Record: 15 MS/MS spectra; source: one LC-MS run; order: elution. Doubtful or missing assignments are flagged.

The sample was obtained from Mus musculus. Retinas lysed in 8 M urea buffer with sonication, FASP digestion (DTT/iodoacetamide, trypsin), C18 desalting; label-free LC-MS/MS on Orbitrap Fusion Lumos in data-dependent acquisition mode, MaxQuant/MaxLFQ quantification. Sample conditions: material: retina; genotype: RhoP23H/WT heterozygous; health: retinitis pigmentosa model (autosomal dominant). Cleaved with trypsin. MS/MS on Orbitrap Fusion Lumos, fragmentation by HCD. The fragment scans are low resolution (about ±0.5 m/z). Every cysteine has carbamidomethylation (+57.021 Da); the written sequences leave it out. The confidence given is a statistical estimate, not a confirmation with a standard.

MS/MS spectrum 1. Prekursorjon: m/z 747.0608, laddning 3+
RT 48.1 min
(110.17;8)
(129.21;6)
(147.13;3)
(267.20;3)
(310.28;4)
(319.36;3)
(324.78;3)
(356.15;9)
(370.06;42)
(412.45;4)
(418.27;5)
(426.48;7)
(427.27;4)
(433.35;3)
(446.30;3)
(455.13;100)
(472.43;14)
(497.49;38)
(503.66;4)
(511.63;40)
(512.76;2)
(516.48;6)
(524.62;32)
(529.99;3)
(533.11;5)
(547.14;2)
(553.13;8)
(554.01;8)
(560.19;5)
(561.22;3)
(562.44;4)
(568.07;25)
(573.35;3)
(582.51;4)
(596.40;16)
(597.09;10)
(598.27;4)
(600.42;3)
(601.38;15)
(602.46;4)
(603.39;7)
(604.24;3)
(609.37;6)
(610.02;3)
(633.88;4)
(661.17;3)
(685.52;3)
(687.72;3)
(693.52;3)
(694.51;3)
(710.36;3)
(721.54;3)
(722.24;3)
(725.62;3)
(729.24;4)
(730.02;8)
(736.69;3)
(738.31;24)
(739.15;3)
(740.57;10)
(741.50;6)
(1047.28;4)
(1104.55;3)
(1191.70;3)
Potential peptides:
- RAEDEHLGILGPPIHANVGDK as its M+1 isotope [90%]
Measured neutral mass: 2238.161 Da (M+1 peak)
Marked peaks: 455.13 (b8^2+), 370.06 (b6^2+), 511.63 (b9^2+), 524.62 (y10^2+), 568.07 (b10^2+), 738.31 (b6), 596.40 (b11^2+), 601.38 (b5), 472.43 (b4), 740.57 (y7), 110.17 (immonium H), 553.13 (y11^2+), 603.39 (y6), 741.50 (y7 13C), 609.37 (y12^2+), 418.27 (y4), 602.46 (b5 13C), 319.36 (y3), 693.52 (b13^2+), 1104.55 (y11), 1191.70 (b11), 604.24 (y6 13C), 147.13 (y1), 739.15 (b6 13C)

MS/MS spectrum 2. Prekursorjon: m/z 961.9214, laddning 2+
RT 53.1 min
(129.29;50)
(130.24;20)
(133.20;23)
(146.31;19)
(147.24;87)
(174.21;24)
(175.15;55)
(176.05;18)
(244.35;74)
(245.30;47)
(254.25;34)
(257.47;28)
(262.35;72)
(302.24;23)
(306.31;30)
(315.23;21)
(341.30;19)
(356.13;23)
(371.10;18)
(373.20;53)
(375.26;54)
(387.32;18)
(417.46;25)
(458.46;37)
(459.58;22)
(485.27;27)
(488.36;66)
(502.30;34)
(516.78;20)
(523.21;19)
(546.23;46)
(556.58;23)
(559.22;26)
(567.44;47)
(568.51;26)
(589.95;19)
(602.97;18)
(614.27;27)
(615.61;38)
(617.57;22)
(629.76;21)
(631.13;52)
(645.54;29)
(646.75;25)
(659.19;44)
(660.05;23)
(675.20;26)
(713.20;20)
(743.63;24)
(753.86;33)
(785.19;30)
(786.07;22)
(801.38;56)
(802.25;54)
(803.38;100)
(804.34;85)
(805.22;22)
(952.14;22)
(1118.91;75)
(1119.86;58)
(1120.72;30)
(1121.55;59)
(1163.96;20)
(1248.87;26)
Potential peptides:
- KGSGSEQEGEEEEGGERK as its M+1 isotope [80%]
Measured neutral mass: 1921.828 Da (M+1 peak)
Marked peaks: 803.38 (b8), 147.24 (y1), 546.23 (y5 or b6), 785.19 (b8-H2O), 675.20 (y6), 417.46 (b5), 302.24 (a4)

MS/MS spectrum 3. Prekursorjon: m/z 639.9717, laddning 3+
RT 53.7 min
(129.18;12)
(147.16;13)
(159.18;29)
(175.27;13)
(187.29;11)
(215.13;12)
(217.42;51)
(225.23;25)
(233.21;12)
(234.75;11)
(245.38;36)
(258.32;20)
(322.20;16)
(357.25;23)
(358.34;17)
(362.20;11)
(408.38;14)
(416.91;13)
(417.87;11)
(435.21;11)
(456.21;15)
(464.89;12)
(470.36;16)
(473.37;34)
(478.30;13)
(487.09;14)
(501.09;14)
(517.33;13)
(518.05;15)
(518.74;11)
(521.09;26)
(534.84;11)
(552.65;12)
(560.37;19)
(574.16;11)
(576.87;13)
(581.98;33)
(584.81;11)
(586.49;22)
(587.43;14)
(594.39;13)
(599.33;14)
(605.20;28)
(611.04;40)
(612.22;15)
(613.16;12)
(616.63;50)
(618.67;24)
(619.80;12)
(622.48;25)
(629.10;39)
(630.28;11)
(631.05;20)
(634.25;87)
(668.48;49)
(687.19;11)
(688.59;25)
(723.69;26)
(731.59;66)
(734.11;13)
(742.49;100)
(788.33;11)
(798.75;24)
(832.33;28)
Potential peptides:
- SSM[Oxidation]LFDTMQ[Deamidated]HHLALNR [45%]
- SSM[Oxidation]LFDTMQHHLALNR as its M+1 isotope [10%]
Deamidation and a 13C precursor both add about 1 Da.
Measured neutral mass: 1916.893 Da
Marked peaks (first sequence): 742.49 (y12^2+), 634.25 (prec-H2O^3+), 611.04 (y15^3+ or y10^2+), 473.37 (y4), 723.69 (b12^2+ or y6), 586.49 (y5), 322.20 (b3), 147.16 (a2), 175.27 (y1 or b2), 435.21 (b4)

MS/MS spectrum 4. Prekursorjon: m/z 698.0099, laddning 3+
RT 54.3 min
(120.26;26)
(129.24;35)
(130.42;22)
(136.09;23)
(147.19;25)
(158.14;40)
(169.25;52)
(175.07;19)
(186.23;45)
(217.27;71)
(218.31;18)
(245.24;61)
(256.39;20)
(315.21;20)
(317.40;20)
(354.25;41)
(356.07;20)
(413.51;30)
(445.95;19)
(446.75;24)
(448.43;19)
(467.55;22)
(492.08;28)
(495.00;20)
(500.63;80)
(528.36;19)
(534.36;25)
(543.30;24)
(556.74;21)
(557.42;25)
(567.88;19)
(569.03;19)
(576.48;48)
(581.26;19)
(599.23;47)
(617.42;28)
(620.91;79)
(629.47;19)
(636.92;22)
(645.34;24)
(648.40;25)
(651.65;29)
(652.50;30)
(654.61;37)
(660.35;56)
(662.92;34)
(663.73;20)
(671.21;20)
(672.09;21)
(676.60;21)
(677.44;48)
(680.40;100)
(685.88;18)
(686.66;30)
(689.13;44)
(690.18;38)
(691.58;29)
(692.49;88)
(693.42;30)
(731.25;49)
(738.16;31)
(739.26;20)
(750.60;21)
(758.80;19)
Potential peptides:
- NAEFDRHEIQIYEEVAK as its M+1 isotope [90%]
Measured neutral mass: 2091.008 Da (M+1 peak)
Marked peaks: 500.63 (b8^2+), 620.91 (b10^2+), 677.44 (b11^2+), 186.23 (b2), 158.14 (a2), 738.16 (y6), 120.26 (immonium F), 147.19 (y1), 136.09 (immonium Y), 556.74 (b9^2+), 315.21 (b3), 317.40 (y3), 758.80 (b12^2+)

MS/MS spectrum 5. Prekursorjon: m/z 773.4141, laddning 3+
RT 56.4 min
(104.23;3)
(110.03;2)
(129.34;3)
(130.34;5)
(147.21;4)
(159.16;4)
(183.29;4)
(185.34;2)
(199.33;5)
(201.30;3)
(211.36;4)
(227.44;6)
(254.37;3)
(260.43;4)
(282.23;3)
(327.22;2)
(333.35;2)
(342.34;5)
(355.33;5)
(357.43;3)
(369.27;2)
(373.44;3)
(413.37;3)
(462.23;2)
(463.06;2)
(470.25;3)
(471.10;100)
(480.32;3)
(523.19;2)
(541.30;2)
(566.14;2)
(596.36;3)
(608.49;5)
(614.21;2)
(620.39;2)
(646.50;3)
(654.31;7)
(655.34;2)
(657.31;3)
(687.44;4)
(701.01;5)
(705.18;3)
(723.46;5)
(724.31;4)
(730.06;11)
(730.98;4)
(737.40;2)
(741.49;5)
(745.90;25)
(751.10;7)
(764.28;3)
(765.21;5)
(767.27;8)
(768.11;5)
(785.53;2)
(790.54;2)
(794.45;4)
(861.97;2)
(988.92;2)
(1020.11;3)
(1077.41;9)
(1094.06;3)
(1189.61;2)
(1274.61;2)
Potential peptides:
- MPLATSTDHGHN[Deamidated]LQTVQLLIK [50%]
- MPLATSTDHGHNLQ[Deamidated]TVQLLIK [25%]
- MPLATSTDHGHNLQTVQLLIK as its M+1 isotope [10%]
Measured neutral mass: 2317.220 Da
Marked peaks (first sequence): 730.06 (y20^3+), 1077.41 (b20-H2O^2+), 767.27 (prec-H2O^3+), 342.34 (b3), 147.21 (y1), 413.37 (b4), 1094.06 (y20^2+), 373.44 (y3), 110.03 (immonium H)

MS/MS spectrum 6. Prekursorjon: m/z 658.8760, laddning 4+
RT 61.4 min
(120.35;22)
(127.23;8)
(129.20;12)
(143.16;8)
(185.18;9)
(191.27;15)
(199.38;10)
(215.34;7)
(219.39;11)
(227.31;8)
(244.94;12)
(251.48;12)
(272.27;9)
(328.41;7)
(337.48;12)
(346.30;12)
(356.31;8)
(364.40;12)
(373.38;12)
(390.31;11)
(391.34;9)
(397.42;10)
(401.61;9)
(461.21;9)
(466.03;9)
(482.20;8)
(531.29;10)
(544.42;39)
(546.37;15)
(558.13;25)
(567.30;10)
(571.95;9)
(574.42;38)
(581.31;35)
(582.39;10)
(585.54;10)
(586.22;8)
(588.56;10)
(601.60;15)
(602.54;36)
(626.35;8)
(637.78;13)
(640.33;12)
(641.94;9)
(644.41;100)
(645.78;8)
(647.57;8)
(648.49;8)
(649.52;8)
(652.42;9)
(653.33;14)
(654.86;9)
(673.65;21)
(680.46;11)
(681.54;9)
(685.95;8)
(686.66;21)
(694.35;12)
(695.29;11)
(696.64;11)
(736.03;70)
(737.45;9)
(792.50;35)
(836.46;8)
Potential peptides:
- HLLPLVQCPTLIVHGEKDPLVPR as its M+1 isotope [85%]
Measured neutral mass: 2631.475 Da (M+1 peak)
Marked peaks: 574.42 (b5), 581.31 (y5), 673.65 (b6), 364.40 (b3), 251.48 (b2), 337.48 (b6^2+), 346.30 (b3-H2O), 696.64 (y6), 680.46 (y12^2+), 582.39 (y5 13C), 401.61 (b7^2+), 272.27 (y2), 836.46 (y15^2+)

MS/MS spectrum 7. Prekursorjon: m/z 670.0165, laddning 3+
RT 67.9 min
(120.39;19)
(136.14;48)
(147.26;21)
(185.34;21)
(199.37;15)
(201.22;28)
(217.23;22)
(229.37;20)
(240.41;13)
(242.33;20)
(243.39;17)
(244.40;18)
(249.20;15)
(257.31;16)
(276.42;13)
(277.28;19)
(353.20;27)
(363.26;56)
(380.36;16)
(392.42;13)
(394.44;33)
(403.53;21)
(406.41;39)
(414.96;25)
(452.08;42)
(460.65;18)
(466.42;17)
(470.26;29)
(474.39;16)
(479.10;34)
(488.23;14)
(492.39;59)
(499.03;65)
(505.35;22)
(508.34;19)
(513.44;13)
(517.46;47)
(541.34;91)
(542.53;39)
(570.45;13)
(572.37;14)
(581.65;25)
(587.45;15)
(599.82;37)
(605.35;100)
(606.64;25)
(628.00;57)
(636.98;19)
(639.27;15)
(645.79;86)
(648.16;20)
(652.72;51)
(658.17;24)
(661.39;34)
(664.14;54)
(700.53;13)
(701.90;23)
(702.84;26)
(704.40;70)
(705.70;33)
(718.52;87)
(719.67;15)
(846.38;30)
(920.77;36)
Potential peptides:
- RLEAAYTDLQ[Deamidated]QILESEK [60%]
- RLEAAYTDLQQILESEK as its M+1 isotope [25%]
- RLEAAYTDLQQ[Deamidated]ILESEK [5%]
Measured neutral mass: 2007.028 Da
Marked peaks (first sequence): 605.35 (y5), 541.34 (b5), 718.52 (y6), 645.79 (b11^2+), 704.40 (b6), 492.39 (y4), 363.26 (y3), 664.14 (prec-H2O^3+), 652.72 (y11^2+), 136.14 (immonium Y), 517.46 (b9^2+), 542.53 (b5 13C), 846.38 (y7), 470.26 (b4), 403.53 (b7^2+), 147.26 (y1), 242.33 (a2), 508.34 (b9-H2O^2+), 636.98 (b11-H2O^2+), 719.67 (y6 13C), 488.23 (y8^2+)

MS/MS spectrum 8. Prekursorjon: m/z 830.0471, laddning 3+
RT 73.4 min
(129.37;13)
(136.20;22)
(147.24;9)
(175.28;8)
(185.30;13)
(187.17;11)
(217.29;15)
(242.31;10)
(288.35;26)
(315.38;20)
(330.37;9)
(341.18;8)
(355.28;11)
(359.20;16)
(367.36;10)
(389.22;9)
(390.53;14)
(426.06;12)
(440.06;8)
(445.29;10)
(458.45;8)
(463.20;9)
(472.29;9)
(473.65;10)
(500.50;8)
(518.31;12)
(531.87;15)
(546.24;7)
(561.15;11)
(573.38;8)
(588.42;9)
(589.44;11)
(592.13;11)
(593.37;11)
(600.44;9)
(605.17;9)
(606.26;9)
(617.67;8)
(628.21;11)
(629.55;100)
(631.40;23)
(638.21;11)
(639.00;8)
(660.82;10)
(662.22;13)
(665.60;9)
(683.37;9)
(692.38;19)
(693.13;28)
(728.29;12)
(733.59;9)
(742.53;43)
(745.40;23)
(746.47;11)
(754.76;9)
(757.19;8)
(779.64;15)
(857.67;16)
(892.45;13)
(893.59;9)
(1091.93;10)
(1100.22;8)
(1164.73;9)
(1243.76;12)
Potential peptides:
- SKDEEADSDN[Deamidated]YEVLFNLEELK [80%]
Measured neutral mass: 2487.119 Da
Marked peaks: 742.53 (b13^2+), 693.13 (b12^2+), 631.40 (y5), 745.40 (y6), 136.20 (immonium Y), 857.67 (y14^2+), 892.45 (y7), 728.29 (y6-NH3), 518.31 (y4), 628.21 (b11^2+), 746.47 (y6 13C), 589.44 (b5), 147.24 (y1), 893.59 (y7 13C), 389.22 (y3), 617.67 (y10^2+), 757.19 (b7-H2O), 500.50 (y4-H2O)

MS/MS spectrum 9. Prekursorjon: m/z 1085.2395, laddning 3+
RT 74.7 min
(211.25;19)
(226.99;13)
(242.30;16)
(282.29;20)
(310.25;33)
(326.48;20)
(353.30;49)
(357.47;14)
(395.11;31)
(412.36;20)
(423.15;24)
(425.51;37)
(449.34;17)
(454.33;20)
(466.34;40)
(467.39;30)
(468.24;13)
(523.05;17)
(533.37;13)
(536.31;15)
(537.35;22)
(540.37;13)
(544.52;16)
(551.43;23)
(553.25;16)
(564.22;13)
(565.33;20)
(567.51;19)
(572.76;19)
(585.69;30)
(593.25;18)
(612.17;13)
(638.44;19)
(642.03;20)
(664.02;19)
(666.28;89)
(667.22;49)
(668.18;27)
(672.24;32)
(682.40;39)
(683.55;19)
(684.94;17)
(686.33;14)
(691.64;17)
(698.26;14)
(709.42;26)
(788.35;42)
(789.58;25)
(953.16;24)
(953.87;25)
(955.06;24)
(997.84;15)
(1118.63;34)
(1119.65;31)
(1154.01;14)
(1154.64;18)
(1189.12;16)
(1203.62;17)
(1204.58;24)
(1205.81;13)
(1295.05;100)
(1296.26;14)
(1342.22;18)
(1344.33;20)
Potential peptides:
- LQDPLVPIAAPTMPPSGPQPN[Deamidated]LETPPQPPPR [20%]
- LQDPLVPIAAPTMPPSGPQ[Deamidated]PNLETPPQPPPR [10%]
Positional isomers that this scan does not fully resolve.
Measured neutral mass: 3252.697 Da
Marked peaks (first sequence): 1295.05 (y25^2+), 666.28 (b6), 667.22 (b6 13C), 788.35 (y7), 466.34 (y4), 1118.63 (y21^2+ or b22^2+), 672.24 (y12^2+), 953.87 (y18^2+), 1344.33 (y26^2+), 454.33 (b4), 1154.01 (y22^2+)

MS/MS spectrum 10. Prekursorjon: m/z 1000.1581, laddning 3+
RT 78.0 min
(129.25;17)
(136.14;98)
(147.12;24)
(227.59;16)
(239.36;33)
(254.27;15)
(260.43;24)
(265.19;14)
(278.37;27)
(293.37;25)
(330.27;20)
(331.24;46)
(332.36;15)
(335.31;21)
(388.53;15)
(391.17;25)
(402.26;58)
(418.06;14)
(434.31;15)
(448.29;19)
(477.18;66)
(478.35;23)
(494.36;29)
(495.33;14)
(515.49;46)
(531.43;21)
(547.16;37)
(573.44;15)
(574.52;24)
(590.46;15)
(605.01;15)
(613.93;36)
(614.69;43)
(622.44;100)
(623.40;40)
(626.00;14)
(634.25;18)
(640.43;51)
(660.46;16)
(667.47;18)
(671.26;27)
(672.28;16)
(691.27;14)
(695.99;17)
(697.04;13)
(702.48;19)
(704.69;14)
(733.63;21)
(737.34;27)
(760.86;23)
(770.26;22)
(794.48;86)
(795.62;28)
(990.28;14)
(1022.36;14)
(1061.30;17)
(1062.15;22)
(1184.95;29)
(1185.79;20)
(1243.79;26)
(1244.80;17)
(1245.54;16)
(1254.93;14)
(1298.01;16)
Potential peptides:
- THYIVGYNLPSYEYLYN[Deamidated]LGDQYALK [70%]
- THYIVGYNLPSYEYLYNLGDQYALK as its M+1 isotope [25%]
Measured neutral mass: 2997.452 Da
Marked peaks (first sequence): 622.44 (y5), 136.14 (immonium Y), 794.48 (y7), 402.26 (b3), 331.24 (y3), 515.49 (b4), 623.40 (y5 13C), 239.36 (b2), 494.36 (y4), 795.62 (y7 13C), 737.34 (y6), 671.26 (b6), 147.12 (y1), 260.43 (y2), 531.43 (b9^2+), 695.99 (b12-H2O^2+), 129.25 (y1-H2O), 1245.54 (b11), 418.06 (b7^2+), 1022.36 (y9)

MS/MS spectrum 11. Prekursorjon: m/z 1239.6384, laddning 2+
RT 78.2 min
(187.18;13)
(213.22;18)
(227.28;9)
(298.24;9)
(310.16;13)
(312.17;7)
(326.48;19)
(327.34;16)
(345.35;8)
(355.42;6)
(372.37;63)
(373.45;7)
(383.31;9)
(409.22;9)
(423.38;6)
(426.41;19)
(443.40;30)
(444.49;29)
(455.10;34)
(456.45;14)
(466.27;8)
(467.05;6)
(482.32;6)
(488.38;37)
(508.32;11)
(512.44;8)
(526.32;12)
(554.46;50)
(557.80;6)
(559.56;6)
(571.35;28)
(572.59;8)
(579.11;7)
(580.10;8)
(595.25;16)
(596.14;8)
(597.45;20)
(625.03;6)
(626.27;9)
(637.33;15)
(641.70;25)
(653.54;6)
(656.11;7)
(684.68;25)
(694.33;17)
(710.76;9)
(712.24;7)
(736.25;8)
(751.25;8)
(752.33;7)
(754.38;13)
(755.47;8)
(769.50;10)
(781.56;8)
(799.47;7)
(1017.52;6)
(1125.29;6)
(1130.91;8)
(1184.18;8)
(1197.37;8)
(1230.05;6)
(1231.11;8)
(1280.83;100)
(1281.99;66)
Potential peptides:
- GEVSAPDLEVSLPGVEVDIQAPGAK as its M+1 isotope [85%]
Measured neutral mass: 2477.262 Da (M+1 peak)
Marked peaks: 1280.83 (y13), 1281.99 (y13 13C), 372.37 (y4), 554.46 (y6-NH3), 443.40 (y5), 571.35 (y6), 684.68 (y7), 426.41 (y5-NH3 or b5-H2O), 187.18 (b2), 769.50 (b8), 781.56 (y8-H2O or y16-H2O^2+), 345.35 (a4), 799.47 (y8), 373.45 (y4 13C)

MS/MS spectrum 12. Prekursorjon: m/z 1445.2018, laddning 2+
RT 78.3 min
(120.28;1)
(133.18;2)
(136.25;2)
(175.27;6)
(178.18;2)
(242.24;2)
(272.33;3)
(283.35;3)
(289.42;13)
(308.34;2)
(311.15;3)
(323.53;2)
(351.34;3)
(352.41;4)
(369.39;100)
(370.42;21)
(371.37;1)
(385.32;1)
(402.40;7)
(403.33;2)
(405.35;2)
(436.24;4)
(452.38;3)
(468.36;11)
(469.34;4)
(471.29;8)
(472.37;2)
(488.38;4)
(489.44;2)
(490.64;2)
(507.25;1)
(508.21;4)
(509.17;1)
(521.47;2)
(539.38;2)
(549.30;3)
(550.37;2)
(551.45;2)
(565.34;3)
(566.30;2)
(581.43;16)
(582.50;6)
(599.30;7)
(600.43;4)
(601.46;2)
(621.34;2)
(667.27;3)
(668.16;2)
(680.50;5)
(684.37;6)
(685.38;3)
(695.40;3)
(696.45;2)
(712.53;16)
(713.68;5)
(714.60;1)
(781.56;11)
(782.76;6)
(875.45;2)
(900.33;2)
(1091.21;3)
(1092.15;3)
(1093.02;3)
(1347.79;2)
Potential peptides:
- YFCQLYTDPPQ[Deamidated]ESYTTITVLVPPR [35%]
Measured neutral mass: 2888.389 Da
Marked peaks: 369.39 (y3), 370.42 (y3 13C), 712.53 (b5), 581.43 (y5), 781.56 (y7), 468.36 (y4), 471.29 (b3), 599.30 (b4), 782.76 (y7 13C), 175.27 (y1), 684.37 (a5), 582.50 (y5 13C), 713.68 (b5 13C), 680.50 (y6), 469.34 (y4 13C), 695.40 (b5-NH3), 272.33 (y2), 351.34 (y3-H2O), 283.35 (a2), 311.15 (b2), 875.45 (b6), 472.37 (b3 13C), 696.45 (b5-NH3 13C)

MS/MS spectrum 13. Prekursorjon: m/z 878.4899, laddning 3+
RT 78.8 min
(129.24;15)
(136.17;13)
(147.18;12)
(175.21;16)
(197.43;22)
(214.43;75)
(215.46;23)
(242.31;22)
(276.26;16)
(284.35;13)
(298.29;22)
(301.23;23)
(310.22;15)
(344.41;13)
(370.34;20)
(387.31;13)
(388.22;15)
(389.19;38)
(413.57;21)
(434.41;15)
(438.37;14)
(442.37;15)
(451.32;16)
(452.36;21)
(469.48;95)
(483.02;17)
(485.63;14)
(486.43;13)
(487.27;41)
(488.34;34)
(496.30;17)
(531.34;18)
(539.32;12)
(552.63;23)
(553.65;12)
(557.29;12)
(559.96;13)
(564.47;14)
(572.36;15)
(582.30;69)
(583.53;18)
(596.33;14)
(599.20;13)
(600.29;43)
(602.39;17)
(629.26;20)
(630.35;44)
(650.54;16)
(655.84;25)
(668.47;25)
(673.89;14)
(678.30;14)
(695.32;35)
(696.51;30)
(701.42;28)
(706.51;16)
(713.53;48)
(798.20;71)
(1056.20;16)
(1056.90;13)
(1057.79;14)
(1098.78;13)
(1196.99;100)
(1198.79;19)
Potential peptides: no confident match
Measured neutral mass: 2632.448 Da

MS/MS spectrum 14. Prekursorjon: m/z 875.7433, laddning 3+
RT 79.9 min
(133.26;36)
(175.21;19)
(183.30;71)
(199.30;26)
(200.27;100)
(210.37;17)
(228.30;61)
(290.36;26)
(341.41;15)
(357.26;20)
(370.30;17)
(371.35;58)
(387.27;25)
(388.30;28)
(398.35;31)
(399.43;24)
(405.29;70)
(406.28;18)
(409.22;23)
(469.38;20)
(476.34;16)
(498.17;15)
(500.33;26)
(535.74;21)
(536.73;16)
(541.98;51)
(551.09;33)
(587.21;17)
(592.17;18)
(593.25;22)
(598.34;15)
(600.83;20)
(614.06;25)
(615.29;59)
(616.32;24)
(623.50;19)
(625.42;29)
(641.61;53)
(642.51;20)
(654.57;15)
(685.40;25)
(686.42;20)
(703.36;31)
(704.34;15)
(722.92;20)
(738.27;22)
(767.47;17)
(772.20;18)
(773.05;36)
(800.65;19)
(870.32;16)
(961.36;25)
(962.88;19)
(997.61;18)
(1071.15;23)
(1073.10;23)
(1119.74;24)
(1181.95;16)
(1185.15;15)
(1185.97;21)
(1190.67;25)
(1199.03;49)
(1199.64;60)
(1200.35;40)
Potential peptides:
- QVCEDAPDNAVQLLGELMNQ[Deamidated]SHR [35%]
- QVCEDAPDNAVQLLGELMN[Deamidated]QSHR [30%]
- QVCEDAPDNAVQLLGELMNQSHR as its M+1 isotope [20%]
- QVCEDAPDN[Deamidated]AVQLLGELMNQSHR [5%]
Measured neutral mass: 2624.208 Da
Marked peaks (first sequence): 200.27 (a2), 228.30 (b2), 1199.64 (b11 or y21^2+), 615.29 (b5-NH3), 703.36 (b6), 625.42 (y5-NH3), 388.30 (b3), 500.33 (b4-NH3), 387.27 (y6^2+), 685.40 (b6-H2O), 616.32 (b5-NH3 13C), 1119.74 (y20^2+), 175.21 (y1), 997.61 (y18^2+ or y8-H2O), 370.30 (b3-H2O), 704.34 (b6 13C)

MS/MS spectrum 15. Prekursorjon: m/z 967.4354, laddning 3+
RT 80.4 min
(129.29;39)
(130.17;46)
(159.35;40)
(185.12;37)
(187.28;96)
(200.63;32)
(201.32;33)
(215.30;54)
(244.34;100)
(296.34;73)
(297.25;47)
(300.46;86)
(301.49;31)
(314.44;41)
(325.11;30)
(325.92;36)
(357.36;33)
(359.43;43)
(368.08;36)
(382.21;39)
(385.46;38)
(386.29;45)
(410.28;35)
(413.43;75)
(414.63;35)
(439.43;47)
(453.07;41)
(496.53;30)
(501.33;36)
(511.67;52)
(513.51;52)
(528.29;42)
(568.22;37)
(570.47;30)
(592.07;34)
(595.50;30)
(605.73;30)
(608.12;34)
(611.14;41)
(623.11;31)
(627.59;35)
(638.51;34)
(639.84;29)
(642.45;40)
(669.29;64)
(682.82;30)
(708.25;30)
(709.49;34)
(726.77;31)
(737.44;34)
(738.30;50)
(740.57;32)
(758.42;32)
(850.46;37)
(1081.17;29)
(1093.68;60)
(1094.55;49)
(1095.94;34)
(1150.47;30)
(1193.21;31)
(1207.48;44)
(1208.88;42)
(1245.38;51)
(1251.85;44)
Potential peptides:
- AGSPEQEPEEEAVPELDHESIGGHEAR[Deamidated] [35%]
Measured neutral mass: 2899.284 Da
Marked peaks: 1093.68 (y10), 513.51 (y4), 1094.55 (y10 13C), 1208.88 (y11), 129.29 (b2), 627.59 (y6), 740.57 (y7), 570.47 (y5 or b6), 1081.17 (b20^2+)